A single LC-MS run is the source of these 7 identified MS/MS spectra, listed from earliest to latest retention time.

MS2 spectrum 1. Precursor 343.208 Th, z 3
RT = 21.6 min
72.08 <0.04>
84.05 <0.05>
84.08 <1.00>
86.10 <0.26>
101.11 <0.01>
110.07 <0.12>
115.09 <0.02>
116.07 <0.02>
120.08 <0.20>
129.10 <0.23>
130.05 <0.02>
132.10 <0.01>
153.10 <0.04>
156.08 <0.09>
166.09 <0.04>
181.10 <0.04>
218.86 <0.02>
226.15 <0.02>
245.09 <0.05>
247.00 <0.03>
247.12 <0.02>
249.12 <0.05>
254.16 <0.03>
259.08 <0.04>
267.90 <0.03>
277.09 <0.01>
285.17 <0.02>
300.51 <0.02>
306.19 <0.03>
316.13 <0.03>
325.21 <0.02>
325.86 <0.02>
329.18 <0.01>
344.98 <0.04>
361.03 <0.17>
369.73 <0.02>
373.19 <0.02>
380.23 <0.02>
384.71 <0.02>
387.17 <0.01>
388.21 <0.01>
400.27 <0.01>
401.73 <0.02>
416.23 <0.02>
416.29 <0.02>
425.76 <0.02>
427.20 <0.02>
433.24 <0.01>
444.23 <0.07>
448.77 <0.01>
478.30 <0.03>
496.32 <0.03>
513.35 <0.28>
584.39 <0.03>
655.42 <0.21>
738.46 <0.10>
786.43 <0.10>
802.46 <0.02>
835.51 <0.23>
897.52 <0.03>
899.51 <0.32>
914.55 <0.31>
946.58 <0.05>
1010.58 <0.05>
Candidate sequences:
1. KPM[+15.9949]AAPRKL, probability 99%
Residues whose order the peaks leave open: none
Peak assignments:
72.08 <0.04> = n/a
84.05 <0.05> = n/a
84.08 <1.00> = immonium K-NH3
86.10 <0.26> = immonium L/I
101.11 <0.01> = a_1
110.07 <0.12> = n/a
115.09 <0.02> = n/a
116.07 <0.02> = n/a
120.08 <0.20> = n/a
129.10 <0.23> = n/a
130.05 <0.02> = n/a
132.10 <0.01> = y_1
153.10 <0.04> = n/a
156.08 <0.09> = n/a
166.09 <0.04> = n/a
181.10 <0.04> = n/a
218.86 <0.02> = n/a
226.15 <0.02> = b_2
245.09 <0.05> = n/a
247.00 <0.03> = n/a
247.12 <0.02> = n/a
249.12 <0.05> = n/a
254.16 <0.03> = n/a
259.08 <0.04> = n/a
267.90 <0.03> = n/a
277.09 <0.01> = n/a
285.17 <0.02> = n/a
300.51 <0.02> = y_8^3+
306.19 <0.03> = n/a
316.13 <0.03> = internal PM[+15.9949]A
325.21 <0.02> = n/a
325.86 <0.02> = n/a
329.18 <0.01> = n/a
344.98 <0.04> = n/a
361.03 <0.17> = n/a
369.73 <0.02> = y_7-CH4SO^2+
373.19 <0.02> = b_3
380.23 <0.02> = b_4-CH4SO
384.71 <0.02> = b_7^2+
387.17 <0.01> = internal PM[+15.9949]AA
388.21 <0.01> = n/a
400.27 <0.01> = n/a
401.73 <0.02> = y_7^2+
416.23 <0.02> = n/a
416.29 <0.02> = y_3
425.76 <0.02> = n/a
427.20 <0.02> = b_4-NH3
433.24 <0.01> = n/a
444.23 <0.07> = b_4
448.77 <0.01> = n/a
478.30 <0.03> = n/a
496.32 <0.03> = y_4-NH3
513.35 <0.28> = y_4
584.39 <0.03> = y_5
655.42 <0.21> = y_6
738.46 <0.10> = y_7-CH4SO
786.43 <0.10> = n/a
802.46 <0.02> = y_7
835.51 <0.23> = y_8-CH4SO
897.52 <0.03> = n/a
899.51 <0.32> = y_8
914.55 <0.31> = n/a
946.58 <0.05> = n/a
1010.58 <0.05> = n/a

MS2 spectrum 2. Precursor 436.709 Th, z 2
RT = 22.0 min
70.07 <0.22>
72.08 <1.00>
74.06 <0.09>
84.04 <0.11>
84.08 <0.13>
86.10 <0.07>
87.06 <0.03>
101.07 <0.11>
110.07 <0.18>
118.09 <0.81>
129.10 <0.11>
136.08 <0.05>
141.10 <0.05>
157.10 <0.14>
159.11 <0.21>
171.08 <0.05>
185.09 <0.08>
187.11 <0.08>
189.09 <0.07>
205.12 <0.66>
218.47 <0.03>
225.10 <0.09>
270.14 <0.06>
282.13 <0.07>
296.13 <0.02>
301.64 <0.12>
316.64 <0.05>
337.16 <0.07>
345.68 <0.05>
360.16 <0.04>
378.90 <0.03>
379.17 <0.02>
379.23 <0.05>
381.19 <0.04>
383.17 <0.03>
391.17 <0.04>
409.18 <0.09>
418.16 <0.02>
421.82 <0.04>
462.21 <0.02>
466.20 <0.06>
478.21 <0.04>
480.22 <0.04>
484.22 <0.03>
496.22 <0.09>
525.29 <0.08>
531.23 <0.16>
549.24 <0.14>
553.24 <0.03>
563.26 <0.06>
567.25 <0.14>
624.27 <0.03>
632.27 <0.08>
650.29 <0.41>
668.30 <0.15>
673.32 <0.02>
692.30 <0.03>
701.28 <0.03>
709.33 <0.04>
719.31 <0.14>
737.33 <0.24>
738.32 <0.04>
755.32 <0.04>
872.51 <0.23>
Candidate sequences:
1. SPSHSATSV, probability 99%
Residues whose order the peaks leave open: S1-P2, S3-H4
Peak assignments:
70.07 <0.22> = immonium P
72.08 <1.00> = immonium V
74.06 <0.09> = immonium T
84.04 <0.11> = n/a
84.08 <0.13> = n/a
86.10 <0.07> = n/a
87.06 <0.03> = n/a
101.07 <0.11> = n/a
110.07 <0.18> = immonium H
118.09 <0.81> = y_1
129.10 <0.11> = n/a
136.08 <0.05> = n/a
141.10 <0.05> = n/a
157.10 <0.14> = a_2
159.11 <0.21> = n/a
171.08 <0.05> = internal TS-H2O
185.09 <0.08> = b_2
187.11 <0.08> = y_2-H2O
189.09 <0.07> = internal TS
205.12 <0.66> = y_2
218.47 <0.03> = n/a
225.10 <0.09> = internal SH
270.14 <0.06> = n/a
282.13 <0.07> = n/a
296.13 <0.02> = n/a
301.64 <0.12> = n/a
316.64 <0.05> = n/a
337.16 <0.07> = n/a
345.68 <0.05> = n/a
360.16 <0.04> = n/a
378.90 <0.03> = n/a
379.17 <0.02> = n/a
379.23 <0.05> = n/a
381.19 <0.04> = a_4
383.17 <0.03> = internal SHSA
391.17 <0.04> = b_4-H2O
409.18 <0.09> = b_4
418.16 <0.02> = n/a
421.82 <0.04> = n/a
462.21 <0.02> = n/a
466.20 <0.06> = n/a
478.21 <0.04> = b_5-H2O
480.22 <0.04> = internal PSHSA
484.22 <0.03> = n/a
496.22 <0.09> = b_5
525.29 <0.08> = n/a
531.23 <0.16> = n/a
549.24 <0.14> = b_6-H2O
553.24 <0.03> = n/a
563.26 <0.06> = n/a
567.25 <0.14> = b_6
624.27 <0.03> = n/a
632.27 <0.08> = n/a
650.29 <0.41> = b_7-H2O
668.30 <0.15> = b_7
673.32 <0.02> = n/a
692.30 <0.03> = n/a
701.28 <0.03> = n/a
709.33 <0.04> = n/a
719.31 <0.14> = n/a
737.33 <0.24> = b_8-H2O
738.32 <0.04> = n/a
755.32 <0.04> = b_8
872.51 <0.23> = n/a

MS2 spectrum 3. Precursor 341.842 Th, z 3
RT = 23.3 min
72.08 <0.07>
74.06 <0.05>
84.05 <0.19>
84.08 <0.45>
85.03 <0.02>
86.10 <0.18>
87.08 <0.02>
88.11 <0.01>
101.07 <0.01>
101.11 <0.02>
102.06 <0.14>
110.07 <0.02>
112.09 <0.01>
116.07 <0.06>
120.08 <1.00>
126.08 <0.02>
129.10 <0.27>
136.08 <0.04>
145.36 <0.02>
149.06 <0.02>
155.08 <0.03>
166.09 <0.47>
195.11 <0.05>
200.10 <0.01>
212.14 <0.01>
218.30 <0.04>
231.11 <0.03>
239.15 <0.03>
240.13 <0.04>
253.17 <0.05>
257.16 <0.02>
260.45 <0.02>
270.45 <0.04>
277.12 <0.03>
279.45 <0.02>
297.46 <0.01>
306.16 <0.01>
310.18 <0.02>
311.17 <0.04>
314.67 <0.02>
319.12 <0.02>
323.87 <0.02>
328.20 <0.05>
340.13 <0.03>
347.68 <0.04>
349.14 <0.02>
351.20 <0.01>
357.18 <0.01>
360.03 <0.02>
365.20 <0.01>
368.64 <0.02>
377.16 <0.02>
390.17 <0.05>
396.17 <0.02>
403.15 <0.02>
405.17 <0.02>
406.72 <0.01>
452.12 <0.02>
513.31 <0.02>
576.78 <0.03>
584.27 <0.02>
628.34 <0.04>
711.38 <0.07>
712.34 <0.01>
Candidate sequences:
1. KQAKGDTEF, probability 99%
Residues whose order the peaks leave open: K1-Q2, K4-G5, T7-E8
Peak assignments:
72.08 <0.07> = n/a
74.06 <0.05> = immonium T
84.05 <0.19> = immonium E-H2O
84.08 <0.45> = immonium K-NH3
85.03 <0.02> = n/a
86.10 <0.18> = n/a
87.08 <0.02> = n/a
88.11 <0.01> = n/a
101.07 <0.01> = immonium Q
101.11 <0.02> = a_1
102.06 <0.14> = immonium E
110.07 <0.02> = n/a
112.09 <0.01> = n/a
116.07 <0.06> = n/a
120.08 <1.00> = b_2-H2O^2+
126.08 <0.02> = n/a
129.10 <0.27> = n/a
136.08 <0.04> = n/a
145.36 <0.02> = n/a
149.06 <0.02> = n/a
155.08 <0.03> = n/a
166.09 <0.47> = y_1
195.11 <0.05> = n/a
200.10 <0.01> = internal QA
212.14 <0.01> = n/a
218.30 <0.04> = n/a
231.11 <0.03> = n/a
239.15 <0.03> = b_2-H2O
240.13 <0.04> = b_2-NH3
253.17 <0.05> = n/a
257.16 <0.02> = b_2
260.45 <0.02> = n/a
270.45 <0.04> = n/a
277.12 <0.03> = y_2-H2O
279.45 <0.02> = n/a
297.46 <0.01> = n/a
306.16 <0.01> = b_6-NH3^2+
310.18 <0.02> = n/a
311.17 <0.04> = b_3-NH3
314.67 <0.02> = b_6^2+
319.12 <0.02> = n/a
323.87 <0.02> = n/a
328.20 <0.05> = b_3
340.13 <0.03> = n/a
347.68 <0.04> = n/a
349.14 <0.02> = n/a
351.20 <0.01> = n/a
357.18 <0.01> = n/a
360.03 <0.02> = n/a
365.20 <0.01> = n/a
368.64 <0.02> = n/a
377.16 <0.02> = n/a
390.17 <0.05> = n/a
396.17 <0.02> = n/a
403.15 <0.02> = n/a
405.17 <0.02> = n/a
406.72 <0.01> = n/a
452.12 <0.02> = n/a
513.31 <0.02> = b_5
576.78 <0.03> = n/a
584.27 <0.02> = n/a
628.34 <0.04> = b_6
711.38 <0.07> = b_7-H2O
712.34 <0.01> = n/a

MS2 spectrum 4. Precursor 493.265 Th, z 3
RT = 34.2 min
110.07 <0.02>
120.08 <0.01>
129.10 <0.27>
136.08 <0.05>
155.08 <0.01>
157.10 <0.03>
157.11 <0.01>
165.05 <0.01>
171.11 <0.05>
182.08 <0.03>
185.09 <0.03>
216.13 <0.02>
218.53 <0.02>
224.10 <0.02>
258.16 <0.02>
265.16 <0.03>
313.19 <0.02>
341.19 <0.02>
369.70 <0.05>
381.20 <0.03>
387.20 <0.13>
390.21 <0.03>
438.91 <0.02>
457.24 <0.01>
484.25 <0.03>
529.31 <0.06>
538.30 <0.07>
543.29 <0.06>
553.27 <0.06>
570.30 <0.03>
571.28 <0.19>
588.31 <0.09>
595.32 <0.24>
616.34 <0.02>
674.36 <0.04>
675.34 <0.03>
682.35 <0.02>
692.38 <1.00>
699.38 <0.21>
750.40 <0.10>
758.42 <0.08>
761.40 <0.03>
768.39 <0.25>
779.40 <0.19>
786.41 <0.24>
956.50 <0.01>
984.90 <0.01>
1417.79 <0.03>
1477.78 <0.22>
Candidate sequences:
1. RTEPSKSPGSLRY, probability 99%
Residues whose order the peaks leave open: R1-T2, S10-R12
Peak assignments:
110.07 <0.02> = n/a
120.08 <0.01> = n/a
129.10 <0.27> = n/a
136.08 <0.05> = immonium Y
155.08 <0.01> = internal PG
157.10 <0.03> = internal PS-CO
157.11 <0.01> = n/a
165.05 <0.01> = n/a
171.11 <0.05> = n/a
182.08 <0.03> = y_1
185.09 <0.03> = internal PS
216.13 <0.02> = internal SK
218.53 <0.02> = n/a
224.10 <0.02> = n/a
258.16 <0.02> = b_2
265.16 <0.03> = n/a
313.19 <0.02> = internal PSK
341.19 <0.02> = b_6-H2O^2+
369.70 <0.05> = n/a
381.20 <0.03> = y_7-H2O^2+
387.20 <0.13> = b_3
390.21 <0.03> = y_7^2+
438.91 <0.02> = n/a
457.24 <0.01> = n/a
484.25 <0.03> = b_4
529.31 <0.06> = n/a
538.30 <0.07> = y_4
543.29 <0.06> = a_5
553.27 <0.06> = b_5-H2O
570.30 <0.03> = n/a
571.28 <0.19> = b_5
588.31 <0.09> = n/a
595.32 <0.24> = y_5
616.34 <0.02> = n/a
674.36 <0.04> = y_6-H2O
675.34 <0.03> = y_6-NH3
682.35 <0.02> = b_6-NH3
692.38 <1.00> = y_6
699.38 <0.21> = b_6
750.40 <0.10> = n/a
758.42 <0.08> = a_7
761.40 <0.03> = y_7-H2O
768.39 <0.25> = b_7-H2O
779.40 <0.19> = y_7
786.41 <0.24> = b_7
956.50 <0.01> = n/a
984.90 <0.01> = n/a
1417.79 <0.03> = n/a
1477.78 <0.22> = p

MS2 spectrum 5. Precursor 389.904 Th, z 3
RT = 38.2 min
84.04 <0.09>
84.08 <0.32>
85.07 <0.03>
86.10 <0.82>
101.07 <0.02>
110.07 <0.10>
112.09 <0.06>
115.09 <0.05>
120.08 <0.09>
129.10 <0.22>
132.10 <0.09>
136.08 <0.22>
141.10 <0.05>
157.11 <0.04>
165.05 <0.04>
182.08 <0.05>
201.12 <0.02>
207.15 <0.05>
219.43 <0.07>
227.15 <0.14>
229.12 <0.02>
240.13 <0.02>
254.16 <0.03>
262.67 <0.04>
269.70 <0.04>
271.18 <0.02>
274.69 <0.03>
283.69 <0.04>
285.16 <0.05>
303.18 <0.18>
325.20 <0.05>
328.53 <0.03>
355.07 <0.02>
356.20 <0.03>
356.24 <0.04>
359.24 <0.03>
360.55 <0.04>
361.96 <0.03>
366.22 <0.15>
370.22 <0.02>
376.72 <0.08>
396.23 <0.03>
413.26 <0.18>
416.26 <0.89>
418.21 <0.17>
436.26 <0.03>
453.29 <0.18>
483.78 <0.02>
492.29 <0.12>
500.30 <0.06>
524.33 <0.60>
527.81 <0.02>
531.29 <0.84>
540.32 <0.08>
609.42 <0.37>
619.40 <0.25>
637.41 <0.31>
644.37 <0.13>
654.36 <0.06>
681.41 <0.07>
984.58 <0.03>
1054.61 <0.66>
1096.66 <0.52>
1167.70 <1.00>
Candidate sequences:
1. APRAKLDGARL, probability 99%
Residues whose order the peaks leave open: A9-R10
Peak assignments:
84.04 <0.09> = n/a
84.08 <0.32> = immonium K-NH3
85.07 <0.03> = n/a
86.10 <0.82> = immonium L/I
101.07 <0.02> = n/a
110.07 <0.10> = n/a
112.09 <0.06> = immonium R-NH3
115.09 <0.05> = n/a
120.08 <0.09> = n/a
129.10 <0.22> = n/a
132.10 <0.09> = y_1
136.08 <0.22> = n/a
141.10 <0.05> = a_2
157.11 <0.04> = n/a
165.05 <0.04> = n/a
182.08 <0.05> = n/a
201.12 <0.02> = internal LD-CO
207.15 <0.05> = n/a
219.43 <0.07> = n/a
227.15 <0.14> = n/a
229.12 <0.02> = internal LD
240.13 <0.02> = n/a
254.16 <0.03> = internal PR
262.67 <0.04> = b_5^2+
269.70 <0.04> = n/a
271.18 <0.02> = y_2-NH3
274.69 <0.03> = n/a
283.69 <0.04> = n/a
285.16 <0.05> = internal GAR
303.18 <0.18> = n/a
325.20 <0.05> = b_3
328.53 <0.03> = n/a
355.07 <0.02> = n/a
356.20 <0.03> = n/a
356.24 <0.04> = internal RAK
359.24 <0.03> = y_3
360.55 <0.04> = n/a
361.96 <0.03> = n/a
366.22 <0.15> = y_10^3+
370.22 <0.02> = n/a
376.72 <0.08> = b_7^2+
396.23 <0.03> = b_4
413.26 <0.18> = n/a
416.26 <0.89> = y_4
418.21 <0.17> = n/a
436.26 <0.03> = n/a
453.29 <0.18> = internal PRAK
483.78 <0.02> = n/a
492.29 <0.12> = n/a
500.30 <0.06> = y_9^2+
524.33 <0.60> = b_5
527.81 <0.02> = n/a
531.29 <0.84> = y_5
540.32 <0.08> = y_10-NH3^2+
609.42 <0.37> = a_6
619.40 <0.25> = b_6-H2O
637.41 <0.31> = b_6
644.37 <0.13> = y_6
654.36 <0.06> = n/a
681.41 <0.07> = internal PRAKLD
984.58 <0.03> = n/a
1054.61 <0.66> = n/a
1096.66 <0.52> = y_10
1167.70 <1.00> = p

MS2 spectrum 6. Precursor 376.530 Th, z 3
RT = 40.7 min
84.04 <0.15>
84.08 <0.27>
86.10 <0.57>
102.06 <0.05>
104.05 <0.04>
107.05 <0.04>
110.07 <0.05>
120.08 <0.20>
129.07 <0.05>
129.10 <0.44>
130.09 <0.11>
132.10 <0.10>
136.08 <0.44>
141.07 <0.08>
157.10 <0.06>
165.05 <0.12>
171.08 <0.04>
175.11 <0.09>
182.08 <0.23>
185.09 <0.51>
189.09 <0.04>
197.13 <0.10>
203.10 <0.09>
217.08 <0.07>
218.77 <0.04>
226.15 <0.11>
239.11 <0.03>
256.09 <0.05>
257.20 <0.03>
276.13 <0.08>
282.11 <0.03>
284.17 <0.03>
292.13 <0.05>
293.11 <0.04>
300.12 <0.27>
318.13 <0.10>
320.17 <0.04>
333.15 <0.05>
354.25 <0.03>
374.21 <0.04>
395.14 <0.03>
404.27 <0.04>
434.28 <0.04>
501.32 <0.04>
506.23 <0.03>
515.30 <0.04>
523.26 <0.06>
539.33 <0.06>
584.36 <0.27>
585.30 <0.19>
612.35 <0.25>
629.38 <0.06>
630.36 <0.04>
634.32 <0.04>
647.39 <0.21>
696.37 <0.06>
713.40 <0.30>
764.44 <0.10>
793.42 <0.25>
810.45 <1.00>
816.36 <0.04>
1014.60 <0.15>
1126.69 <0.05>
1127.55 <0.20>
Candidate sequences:
1. TTDPKKFQY, probability 99%
Residues whose order the peaks leave open: K6-Q8
Peak assignments:
84.04 <0.15> = n/a
84.08 <0.27> = immonium K-NH3
86.10 <0.57> = n/a
102.06 <0.05> = n/a
104.05 <0.04> = n/a
107.05 <0.04> = n/a
110.07 <0.05> = n/a
120.08 <0.20> = immonium F
129.07 <0.05> = n/a
129.10 <0.44> = n/a
130.09 <0.11> = n/a
132.10 <0.10> = n/a
136.08 <0.44> = immonium Y
141.07 <0.08> = n/a
157.10 <0.06> = n/a
165.05 <0.12> = n/a
171.08 <0.04> = n/a
175.11 <0.09> = a_2
182.08 <0.23> = y_1
185.09 <0.51> = b_2-H2O
189.09 <0.04> = internal TD-CO
197.13 <0.10> = n/a
203.10 <0.09> = b_2
217.08 <0.07> = internal TD
218.77 <0.04> = n/a
226.15 <0.11> = internal PK
239.11 <0.03> = n/a
256.09 <0.05> = n/a
257.20 <0.03> = internal KK
276.13 <0.08> = internal FQ
282.11 <0.03> = n/a
284.17 <0.03> = n/a
292.13 <0.05> = y_2-H2O
293.11 <0.04> = y_2-NH3
300.12 <0.27> = b_3-H2O
318.13 <0.10> = b_3
320.17 <0.04> = n/a
333.15 <0.05> = n/a
354.25 <0.03> = internal PKK
374.21 <0.04> = n/a
395.14 <0.03> = n/a
404.27 <0.04> = internal KKF
434.28 <0.04> = n/a
501.32 <0.04> = internal PKKF
506.23 <0.03> = n/a
515.30 <0.04> = n/a
523.26 <0.06> = n/a
539.33 <0.06> = n/a
584.36 <0.27> = n/a
585.30 <0.19> = y_4
612.35 <0.25> = n/a
629.38 <0.06> = internal PKKFQ
630.36 <0.04> = n/a
634.32 <0.04> = n/a
647.39 <0.21> = n/a
696.37 <0.06> = y_5-NH3
713.40 <0.30> = y_5
764.44 <0.10> = n/a
793.42 <0.25> = y_6-NH3
810.45 <1.00> = y_6
816.36 <0.04> = n/a
1014.60 <0.15> = n/a
1126.69 <0.05> = n/a
1127.55 <0.20> = n/a

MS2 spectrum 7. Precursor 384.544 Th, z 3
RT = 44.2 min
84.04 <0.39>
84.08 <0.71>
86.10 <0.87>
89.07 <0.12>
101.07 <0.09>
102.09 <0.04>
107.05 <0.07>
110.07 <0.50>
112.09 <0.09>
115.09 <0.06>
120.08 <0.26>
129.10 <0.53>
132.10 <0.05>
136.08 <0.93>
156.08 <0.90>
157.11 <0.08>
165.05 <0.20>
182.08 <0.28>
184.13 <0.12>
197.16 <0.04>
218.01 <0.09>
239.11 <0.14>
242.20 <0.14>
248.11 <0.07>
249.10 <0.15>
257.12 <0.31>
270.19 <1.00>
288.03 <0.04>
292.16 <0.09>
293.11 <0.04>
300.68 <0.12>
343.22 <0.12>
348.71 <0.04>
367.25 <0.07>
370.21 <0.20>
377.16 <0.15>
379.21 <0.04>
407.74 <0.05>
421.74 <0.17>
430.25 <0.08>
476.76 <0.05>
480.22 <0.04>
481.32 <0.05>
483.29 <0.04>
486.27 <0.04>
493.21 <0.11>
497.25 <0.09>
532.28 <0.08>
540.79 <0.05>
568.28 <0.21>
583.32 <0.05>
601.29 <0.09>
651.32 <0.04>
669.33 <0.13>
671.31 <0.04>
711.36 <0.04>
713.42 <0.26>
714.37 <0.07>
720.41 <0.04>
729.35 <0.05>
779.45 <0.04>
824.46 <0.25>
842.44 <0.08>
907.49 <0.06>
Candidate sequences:
1. AQRPDTLLTH, probability 99%
Residues whose order the peaks leave open: R3-D5
Peak assignments:
84.04 <0.39> = immonium Q-NH3
84.08 <0.71> = n/a
86.10 <0.87> = immonium L/I
89.07 <0.12> = n/a
101.07 <0.09> = immonium Q
102.09 <0.04> = n/a
107.05 <0.07> = n/a
110.07 <0.50> = immonium H
112.09 <0.09> = immonium R-NH3
115.09 <0.06> = n/a
120.08 <0.26> = n/a
129.10 <0.53> = n/a
132.10 <0.05> = n/a
136.08 <0.93> = n/a
156.08 <0.90> = y_1
157.11 <0.08> = n/a
165.05 <0.20> = n/a
182.08 <0.28> = n/a
184.13 <0.12> = n/a
197.16 <0.04> = n/a
218.01 <0.09> = n/a
239.11 <0.14> = y_2-H2O
242.20 <0.14> = n/a
248.11 <0.07> = n/a
249.10 <0.15> = n/a
257.12 <0.31> = y_2
270.19 <1.00> = n/a
288.03 <0.04> = n/a
292.16 <0.09> = n/a
293.11 <0.04> = n/a
300.68 <0.12> = n/a
343.22 <0.12> = n/a
348.71 <0.04> = n/a
367.25 <0.07> = n/a
370.21 <0.20> = y_3
377.16 <0.15> = n/a
379.21 <0.04> = n/a
407.74 <0.05> = n/a
421.74 <0.17> = n/a
430.25 <0.08> = n/a
476.76 <0.05> = y_8^2+
480.22 <0.04> = n/a
481.32 <0.05> = n/a
483.29 <0.04> = y_4
486.27 <0.04> = n/a
493.21 <0.11> = n/a
497.25 <0.09> = internal QRPD
532.28 <0.08> = y_9-NH3^2+
540.79 <0.05> = y_9^2+
568.28 <0.21> = b_5
583.32 <0.05> = n/a
601.29 <0.09> = n/a
651.32 <0.04> = b_6-H2O
669.33 <0.13> = b_6
671.31 <0.04> = n/a
711.36 <0.04> = n/a
713.42 <0.26> = n/a
714.37 <0.07> = n/a
720.41 <0.04> = n/a
729.35 <0.05> = n/a
779.45 <0.04> = n/a
824.46 <0.25> = n/a
842.44 <0.08> = n/a
907.49 <0.06> = n/a

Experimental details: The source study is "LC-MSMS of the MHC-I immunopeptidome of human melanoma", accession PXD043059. The biological source of the sample is Homo sapiens. Sample conditions: extract: MHC class I immunoprecipitated peptides. No protease was added before measurement. The instrument used was orbitrap.